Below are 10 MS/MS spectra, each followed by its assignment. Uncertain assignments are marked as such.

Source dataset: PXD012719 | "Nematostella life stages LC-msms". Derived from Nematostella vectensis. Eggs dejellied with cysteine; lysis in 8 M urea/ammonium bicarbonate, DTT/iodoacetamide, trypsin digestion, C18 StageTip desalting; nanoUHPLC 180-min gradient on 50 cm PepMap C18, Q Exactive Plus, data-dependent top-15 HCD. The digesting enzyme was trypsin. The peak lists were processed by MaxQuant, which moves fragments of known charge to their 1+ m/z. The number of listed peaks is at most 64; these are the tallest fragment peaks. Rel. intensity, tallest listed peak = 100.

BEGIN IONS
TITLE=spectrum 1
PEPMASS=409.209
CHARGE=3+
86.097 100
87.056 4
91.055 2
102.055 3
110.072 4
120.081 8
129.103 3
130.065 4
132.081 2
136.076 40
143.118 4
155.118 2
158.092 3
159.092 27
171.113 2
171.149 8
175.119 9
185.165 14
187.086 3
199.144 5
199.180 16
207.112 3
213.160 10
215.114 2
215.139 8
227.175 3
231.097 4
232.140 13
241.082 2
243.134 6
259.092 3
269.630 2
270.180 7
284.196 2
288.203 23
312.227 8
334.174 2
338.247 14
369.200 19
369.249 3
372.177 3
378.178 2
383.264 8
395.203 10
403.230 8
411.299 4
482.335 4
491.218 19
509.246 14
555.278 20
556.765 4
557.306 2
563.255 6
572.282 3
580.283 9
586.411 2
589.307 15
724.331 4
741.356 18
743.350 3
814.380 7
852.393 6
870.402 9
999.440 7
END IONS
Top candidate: LLEEWWHRG [firm]
Mods: none | Formula: C58H80N16O14 | Calculated monoisotopic mass: 1224.6040 Da | Backbone bonds with an ion: 7 of 8 | Protein: DZIP3-like HEPN domain-containing protein (NEMVEDRAFT_v1g248040, A7SY36) | Precursor neutral mass: 1224.605 Da
Fragment annotation: 232.140 = y(2)+ | 369.200 = y(3)+ | 555.278 = y(4)+ | 741.356 = y(5)+ | 870.402 = y(6)+ | 999.440 = y(7)+ | 556.765 = y(8)++ | 227.175 = b(2)+ | 215.114 = y(2)-NH3+ | 269.630 = y(4)-NH3++ | 724.331 = y(5)-NH3+ | 852.393 = y(6)-H2O+ | 491.218 = y(7)-H2O++ | 199.180 = a(2)+ | 215.139 = int. LE-CO | 231.097 = int. EE-CO | 241.082 = int. EE-H2O | 243.134 = int. LE | 259.092 = int. EE | 372.177 = int. LEE | 86.097 = imm. L/I | 102.055 = imm. E | 110.072 = imm. H | 159.092 = imm. W

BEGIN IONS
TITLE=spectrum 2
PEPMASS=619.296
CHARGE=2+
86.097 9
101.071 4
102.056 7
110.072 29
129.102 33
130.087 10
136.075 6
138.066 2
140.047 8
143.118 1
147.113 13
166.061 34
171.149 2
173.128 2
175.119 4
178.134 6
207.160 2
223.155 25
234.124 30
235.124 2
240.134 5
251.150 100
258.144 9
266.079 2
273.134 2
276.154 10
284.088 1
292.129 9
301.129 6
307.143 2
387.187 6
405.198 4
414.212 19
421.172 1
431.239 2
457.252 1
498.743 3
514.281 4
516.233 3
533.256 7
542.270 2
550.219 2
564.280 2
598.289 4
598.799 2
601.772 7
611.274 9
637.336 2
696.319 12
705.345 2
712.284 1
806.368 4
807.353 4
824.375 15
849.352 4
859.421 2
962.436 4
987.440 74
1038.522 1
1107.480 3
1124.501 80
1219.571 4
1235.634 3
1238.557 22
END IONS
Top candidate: LHYQYQEEK [firm]
Mods: none | Formula: C56H80N14O18 | Calculated monoisotopic mass: 1236.5775 Da | Backbone bonds with an ion: 8 of 8 | Protein: Proteasome subunit beta (NEMVEDRAFT_v1g173323, A7SQV3) | Precursor neutral mass: 1236.577 Da
Fragment annotation: 147.113 = y(1)+ | 276.154 = y(2)+ | 405.198 = y(3)+ | 533.256 = y(4)+ | 696.319 = y(5)+ | 824.375 = y(6)+ | 987.440 = y(7)+ | 1124.501 = y(8)+ | 251.150 = b(2)+ | 414.212 = b(3)+ | 542.270 = b(4)+ | 962.436 = b(7)+ | 129.102 = y(1)-H2O+ | 130.087 = y(1)-NH3+ | 258.144 = y(2)-H2O+ | 387.187 = y(3)-H2O+ | 516.233 = y(4)-NH3+ | 806.368 = y(6)-H2O+ | 807.353 = y(6)-NH3+ | 1107.480 = y(8)-NH3+ | 223.155 = a(2)+ | 273.134 = int. HY-CO | 292.129 = int. YQ | 301.129 = int. HY | 421.172 = int. YQE | 86.097 = imm. L/I | 101.071 = imm. Q | 102.056 = imm. E | 110.072 = imm. H | 136.075 = imm. Y

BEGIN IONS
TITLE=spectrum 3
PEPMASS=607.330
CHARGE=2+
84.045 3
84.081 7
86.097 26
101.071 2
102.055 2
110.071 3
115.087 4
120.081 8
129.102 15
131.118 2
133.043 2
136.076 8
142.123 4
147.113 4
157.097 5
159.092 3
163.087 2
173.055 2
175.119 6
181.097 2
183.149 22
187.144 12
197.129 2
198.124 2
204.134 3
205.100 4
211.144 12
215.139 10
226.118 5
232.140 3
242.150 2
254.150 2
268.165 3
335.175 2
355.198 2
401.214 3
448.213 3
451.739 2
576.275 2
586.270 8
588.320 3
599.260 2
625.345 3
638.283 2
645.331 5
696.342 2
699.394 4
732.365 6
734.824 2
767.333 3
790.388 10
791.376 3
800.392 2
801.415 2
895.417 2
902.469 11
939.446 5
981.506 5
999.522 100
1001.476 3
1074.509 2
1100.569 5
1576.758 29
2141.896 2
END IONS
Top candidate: ITPLGSGQEVGR [firm]
Mods: none | Formula: C51H88N16O18 | Calculated monoisotopic mass: 1212.6463 Da | Backbone bonds with an ion: 7 of 11 | Precursor neutral mass: 1212.645 Da
Fragment annotation: 175.119 = y(1)+ | 232.140 = y(2)+ | 645.331 = y(6)+ | 732.365 = y(7)+ | 902.469 = y(9)+ | 451.739 = y(9)++ | 999.522 = y(10)+ | 1100.569 = y(11)+ | 215.139 = b(2)+ | 981.506 = y(10)-H2O+ | 197.129 = b(2)-H2O+ | 187.144 = a(2)+ | 129.102 = int. VG-CO | 157.097 = int. VG | 183.149 = int. PL-CO | 211.144 = int. PL | 268.165 = int. PLG | 355.198 = int. PLGS | 84.045 = imm. E-H2O | 86.097 = imm. L/I | 101.071 = imm. Q | 102.055 = imm. E

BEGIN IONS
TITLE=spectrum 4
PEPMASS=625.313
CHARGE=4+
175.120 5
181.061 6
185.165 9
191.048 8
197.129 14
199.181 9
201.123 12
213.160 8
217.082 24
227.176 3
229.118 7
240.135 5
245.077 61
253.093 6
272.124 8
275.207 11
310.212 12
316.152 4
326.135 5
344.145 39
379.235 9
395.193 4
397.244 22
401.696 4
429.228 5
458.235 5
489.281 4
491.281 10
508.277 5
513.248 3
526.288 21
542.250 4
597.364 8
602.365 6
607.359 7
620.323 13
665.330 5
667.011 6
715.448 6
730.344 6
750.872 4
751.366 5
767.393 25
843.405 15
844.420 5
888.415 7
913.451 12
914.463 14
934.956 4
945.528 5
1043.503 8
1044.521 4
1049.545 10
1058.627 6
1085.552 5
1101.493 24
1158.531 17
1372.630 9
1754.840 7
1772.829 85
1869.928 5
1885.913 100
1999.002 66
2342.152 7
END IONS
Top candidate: GVDEVLLSGQKDVDEFFESEKK [firm]
Mods: none | Formula: C110H172N26O40 | Calculated monoisotopic mass: 2497.2224 Da | Backbone bonds with an ion: 16 of 21 | Protein: Sorting nexin (NEMVEDRAFT_v1g161158, A7RP73) | Precursor neutral mass: 2497.223 Da
Fragment annotation: 275.207 = y(2)+ | 491.281 = y(4)+ | 620.323 = y(5)+ | 767.393 = y(6)+ | 914.463 = y(7)+ | 1043.503 = y(8)+ | 1158.531 = y(9)+ | 1372.630 = y(11)+ | 750.872 = y(12)++ | 843.405 = y(14)++ | 1772.829 = y(15)+ | 1885.913 = y(16)+ | 1999.002 = y(17)+ | 667.011 = y(17)+++ | 1049.545 = y(18)++ | 2342.152 = y(20)+ | 272.124 = b(3)+ | 513.248 = y(8)-H2O++ | 1754.840 = y(15)-H2O+ | 934.956 = y(16)-NH3++ | 185.165 = int. VL-CO | 199.181 = int. LL-CO | 201.123 = int. LS | 213.160 = int. VL | 217.082 = int. ES | 227.176 = int. LL | 229.118 = int. EV | 245.077 = int. DE | 326.135 = int. VDE-H2O | 344.145 = int. VDE | 751.366 = y(12)++ M+1

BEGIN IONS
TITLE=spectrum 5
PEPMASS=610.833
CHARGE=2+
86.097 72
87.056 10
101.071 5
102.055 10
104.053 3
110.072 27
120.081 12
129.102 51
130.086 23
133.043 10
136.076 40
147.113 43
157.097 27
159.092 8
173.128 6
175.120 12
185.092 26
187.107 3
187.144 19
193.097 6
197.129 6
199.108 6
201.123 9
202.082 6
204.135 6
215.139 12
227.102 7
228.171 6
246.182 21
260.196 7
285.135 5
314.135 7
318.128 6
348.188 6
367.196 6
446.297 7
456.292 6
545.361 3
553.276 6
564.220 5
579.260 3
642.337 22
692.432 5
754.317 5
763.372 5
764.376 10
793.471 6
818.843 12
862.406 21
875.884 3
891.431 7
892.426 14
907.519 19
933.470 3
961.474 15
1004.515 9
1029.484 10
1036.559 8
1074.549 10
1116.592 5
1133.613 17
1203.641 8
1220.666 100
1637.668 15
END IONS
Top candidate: SPENTFVTVVK [good]
Mods: none | Formula: C55H89N13O18 | Calculated monoisotopic mass: 1219.6449 Da | Backbone bonds with an ion: 9 of 10 | Precursor neutral mass: 1219.651 Da
Fragment annotation: 147.113 = y(1)+ | 246.182 = y(2)+ | 446.297 = y(4)+ | 545.361 = y(5)+ | 692.432 = y(6)+ | 793.471 = y(7)+ | 907.519 = y(8)+ | 1036.559 = y(9)+ | 1133.613 = y(10)+ | 185.092 = b(2)+ | 314.135 = b(3)+ | 1074.549 = b(10)+ | 129.102 = y(1)-H2O+ | 130.086 = y(1)-NH3+ | 228.171 = y(2)-H2O+ | 1116.592 = y(10)-NH3+ | 157.097 = a(2)+ | 348.188 = int. TFV | 87.056 = imm. N | 102.055 = imm. E | 120.081 = imm. F

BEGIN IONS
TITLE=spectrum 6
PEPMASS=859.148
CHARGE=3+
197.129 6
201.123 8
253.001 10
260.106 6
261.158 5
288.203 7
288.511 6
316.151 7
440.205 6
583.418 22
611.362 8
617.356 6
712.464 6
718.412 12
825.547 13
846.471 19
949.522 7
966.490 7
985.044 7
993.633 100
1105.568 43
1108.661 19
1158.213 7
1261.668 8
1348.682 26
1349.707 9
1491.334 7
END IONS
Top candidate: IGMPVLLEEVGESLDPALEPILLK [good]
Mods: none | Formula: C118H199N25O36S | Calculated monoisotopic mass: 2574.4230 Da | Backbone bonds with an ion: 6 of 23 | Protein: AAA+ ATPase domain-containing protein (NEMVEDRAFT_v1g175144, A7SWW2) | Precursor neutral mass: 2574.422 Da
Fragment annotation: 583.418 = y(5)+ | 712.464 = y(6)+ | 825.547 = y(7)+ | 993.633 = y(9)+ | 1108.661 = y(10)+ | 611.362 = b(6)+ | 197.129 = int. PV | 201.123 = int. SL | 316.151 = int. SLD

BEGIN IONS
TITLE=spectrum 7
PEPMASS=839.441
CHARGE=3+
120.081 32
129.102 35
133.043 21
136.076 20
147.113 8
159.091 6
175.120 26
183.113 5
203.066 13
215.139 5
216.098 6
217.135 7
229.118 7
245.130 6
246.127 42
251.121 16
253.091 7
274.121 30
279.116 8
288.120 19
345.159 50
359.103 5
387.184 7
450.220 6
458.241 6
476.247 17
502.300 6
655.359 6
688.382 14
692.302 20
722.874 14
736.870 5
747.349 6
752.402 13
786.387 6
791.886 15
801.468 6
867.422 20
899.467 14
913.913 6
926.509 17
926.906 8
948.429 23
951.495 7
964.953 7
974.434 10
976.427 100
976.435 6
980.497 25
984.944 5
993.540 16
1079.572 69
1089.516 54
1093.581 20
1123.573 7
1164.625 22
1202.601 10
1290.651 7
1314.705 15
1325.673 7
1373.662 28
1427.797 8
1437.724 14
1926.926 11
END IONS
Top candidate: RFESGDFHLINGVLQTAHSLFK [good]
Mods: none | Formula: C115H174N32O32 | Calculated monoisotopic mass: 2515.2972 Da | Backbone bonds with an ion: 7 of 21 | Protein: Exportin-2 (NEMVEDRAFT_v1g185581, A7S4K7) | Precursor neutral mass: 2515.301 Da
Fragment annotation: 147.113 = y(1)+ | 1314.705 = y(12)+ | 1427.797 = y(13)+ | 692.302 = b(6)+ | 976.427 = b(8)+ | 1089.516 = b(9)+ | 1202.601 = b(10)+ | 1373.662 = b(12)+ | 736.870 = b(13)++ | 129.102 = y(1)-H2O+ | 948.429 = a(8)+ | 120.081 = imm. F

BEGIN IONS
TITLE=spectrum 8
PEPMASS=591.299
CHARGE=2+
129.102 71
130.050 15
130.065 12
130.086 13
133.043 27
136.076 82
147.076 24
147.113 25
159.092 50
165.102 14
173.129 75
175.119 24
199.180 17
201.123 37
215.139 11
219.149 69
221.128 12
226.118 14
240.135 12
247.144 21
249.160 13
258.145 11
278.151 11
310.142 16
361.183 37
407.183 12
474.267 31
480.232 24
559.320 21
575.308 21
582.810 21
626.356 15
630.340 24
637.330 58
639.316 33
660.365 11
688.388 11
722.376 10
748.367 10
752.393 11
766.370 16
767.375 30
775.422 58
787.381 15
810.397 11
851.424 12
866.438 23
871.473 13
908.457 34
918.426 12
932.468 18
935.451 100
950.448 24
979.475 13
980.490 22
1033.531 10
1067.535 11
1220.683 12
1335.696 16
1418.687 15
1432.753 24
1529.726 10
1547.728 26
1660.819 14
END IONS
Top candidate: VFC[Carbamidomethyl]SIDDVVK [firm]
Mods: carbamidomethylation on C3 | Formula: C52H84N12O17S | Calculated monoisotopic mass: 1180.5798 Da | Backbone bonds with an ion: 5 of 9 | Protein: Ras GTPase-activating protein 1 (NEMVEDRAFT_v1g190378, A7SJB4) | Precursor neutral mass: 1180.583 Da
Fragment annotation: 147.113 = y(1)+ | 575.308 = y(5)+ | 688.388 = y(6)+ | 775.422 = y(7)+ | 935.451 = y(8)+ | 247.144 = b(2)+ | 129.102 = y(1)-H2O+ | 130.086 = y(1)-NH3+ | 918.426 = y(8)-NH3+ | 219.149 = a(2)+ | 133.043 = imm. C(cam)

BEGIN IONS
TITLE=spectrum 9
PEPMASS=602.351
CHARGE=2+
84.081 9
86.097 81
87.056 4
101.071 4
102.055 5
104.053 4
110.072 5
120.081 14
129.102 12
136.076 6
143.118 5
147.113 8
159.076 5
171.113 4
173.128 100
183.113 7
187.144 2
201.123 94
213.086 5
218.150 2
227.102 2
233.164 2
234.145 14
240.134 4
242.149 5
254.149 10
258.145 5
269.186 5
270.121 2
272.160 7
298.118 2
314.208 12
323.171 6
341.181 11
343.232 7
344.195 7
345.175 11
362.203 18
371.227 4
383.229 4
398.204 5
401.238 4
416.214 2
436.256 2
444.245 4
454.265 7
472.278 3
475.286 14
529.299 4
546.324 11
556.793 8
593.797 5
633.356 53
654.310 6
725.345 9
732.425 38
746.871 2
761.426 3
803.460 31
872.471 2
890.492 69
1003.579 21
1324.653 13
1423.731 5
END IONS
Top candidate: SLLSAVSAIQSK [firm]
Mods: none | Formula: C52H94N14O18 | Calculated monoisotopic mass: 1202.6871 Da | Backbone bonds with an ion: 10 of 11 | Protein: Dynactin subunit 2 (NEMVEDRAFT_v1g242304, A7S251) | Precursor neutral mass: 1202.687 Da
Fragment annotation: 147.113 = y(1)+ | 234.145 = y(2)+ | 362.203 = y(3)+ | 475.286 = y(4)+ | 546.324 = y(5)+ | 633.356 = y(6)+ | 732.425 = y(7)+ | 803.460 = y(8)+ | 890.492 = y(9)+ | 1003.579 = y(10)+ | 201.123 = b(2)+ | 314.208 = b(3)+ | 401.238 = b(4)+ | 472.278 = b(5)+ | 129.102 = y(1)-H2O+ | 344.195 = y(3)-H2O+ | 345.175 = y(3)-NH3+ | 529.299 = y(5)-NH3+ | 183.113 = b(2)-H2O+ | 383.229 = b(4)-H2O+ | 454.265 = b(5)-H2O+ | 173.128 = a(2)+ | 143.118 = int. AV-CO | 159.076 = int. SA | 171.113 = int. AV | 240.134 = int. SAV-H2O | 242.149 = int. IQ | 254.149 = int. LSA-H2O | 258.145 = int. SAV | 272.160 = int. LSA | 371.227 = int. LSAV | 84.081 = imm. K-NH3 | 86.097 = imm. L/I | 101.071 = imm. Q

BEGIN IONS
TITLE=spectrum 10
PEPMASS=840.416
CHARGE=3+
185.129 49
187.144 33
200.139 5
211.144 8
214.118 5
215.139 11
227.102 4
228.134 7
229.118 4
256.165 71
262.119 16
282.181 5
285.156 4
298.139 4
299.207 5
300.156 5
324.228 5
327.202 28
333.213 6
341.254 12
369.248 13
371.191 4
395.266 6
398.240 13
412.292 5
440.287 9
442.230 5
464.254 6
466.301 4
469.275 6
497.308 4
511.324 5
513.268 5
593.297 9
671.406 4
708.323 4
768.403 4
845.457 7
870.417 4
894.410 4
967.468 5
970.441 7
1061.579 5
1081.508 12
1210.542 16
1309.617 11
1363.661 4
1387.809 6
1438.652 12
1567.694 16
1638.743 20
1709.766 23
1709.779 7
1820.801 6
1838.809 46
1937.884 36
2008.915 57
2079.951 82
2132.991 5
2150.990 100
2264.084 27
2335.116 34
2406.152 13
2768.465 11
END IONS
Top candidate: IAALQHM[Oxidation]FEQMSNTEGDLRRR [fair]; else IAALQHMFEQM[Oxidation]SNTEGDLRRR [speculative]
The site of the modification is ambiguous.
Protein: Dystrophin (NEMVEDRAFT_v1g105253, A7S5C8) | Precursor neutral mass: 2518.226 Da
Fragment annotation, assuming the first: 2150.990 = y(17)+ | 2264.084 = y(18)+ | 2335.116 = y(19)+ | 2406.152 = y(20)+ | 185.129 = b(2)+ | 256.165 = b(3)+ | 369.248 = b(4)+ | 497.308 = b(5)+ | 593.297 = b(10)++ | 2132.991 = y(17)-H2O+ | 341.254 = a(4)+